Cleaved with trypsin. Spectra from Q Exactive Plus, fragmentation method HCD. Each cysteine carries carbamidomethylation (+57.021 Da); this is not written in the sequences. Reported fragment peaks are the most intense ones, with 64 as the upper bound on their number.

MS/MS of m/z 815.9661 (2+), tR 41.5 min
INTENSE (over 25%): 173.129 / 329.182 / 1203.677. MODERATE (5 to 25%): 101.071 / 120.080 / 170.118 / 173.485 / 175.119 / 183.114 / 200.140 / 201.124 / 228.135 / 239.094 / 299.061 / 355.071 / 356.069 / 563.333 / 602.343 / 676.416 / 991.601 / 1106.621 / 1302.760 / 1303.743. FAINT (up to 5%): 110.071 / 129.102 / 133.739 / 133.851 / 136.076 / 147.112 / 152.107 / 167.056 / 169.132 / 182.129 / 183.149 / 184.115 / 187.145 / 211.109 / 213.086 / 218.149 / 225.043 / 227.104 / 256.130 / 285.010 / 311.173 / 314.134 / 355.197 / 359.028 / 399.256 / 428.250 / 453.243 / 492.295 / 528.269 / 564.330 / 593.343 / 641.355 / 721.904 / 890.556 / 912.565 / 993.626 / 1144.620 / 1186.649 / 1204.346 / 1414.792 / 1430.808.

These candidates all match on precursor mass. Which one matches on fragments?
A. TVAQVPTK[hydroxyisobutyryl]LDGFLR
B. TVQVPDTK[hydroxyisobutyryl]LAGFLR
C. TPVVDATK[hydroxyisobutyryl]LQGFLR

(B)

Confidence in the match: 0.90
Peaks accounted for:
| m/z | ion |
|---|---|
| 175.119 | y1 +R |
| 492.295 | y4 +GFL |
| 563.333 | y5 +A |
| 676.416 | y6 +L |
| 890.556 | y7 +K[hydroxyisobutyryl] |
| 991.601 | y8 +T |
| 1106.621 | y9 +D |
| 1203.677 | y10 +P |
| 602.343 | y10^2 |
| 1302.760 | y11 +V |
| 1430.808 | y12 +Q |
| 201.124 | b2 +TV |
| 329.182 | b3 +Q |
| 428.250 | b4 +V |
| 1186.649 | y10-NH3 |
| 593.343 | y10-H2O^2 |
| 183.114 | b2-H2O |
| 311.173 | b3-H2O |
| 173.129 | a2 |
| 200.140 | internal VQ-CO |
| 213.086 | internal PD |
| 228.135 | internal VQ |
| 314.134 | internal PDT |
| 528.269 | internal PDTK[hydroxyisobutyryl] |
| 641.355 | internal PDTK[hydroxyisobutyryl]L |
| 101.071 | immonium Q |
| 120.080 | immonium F |
| 184.115 | b2-H2O+i |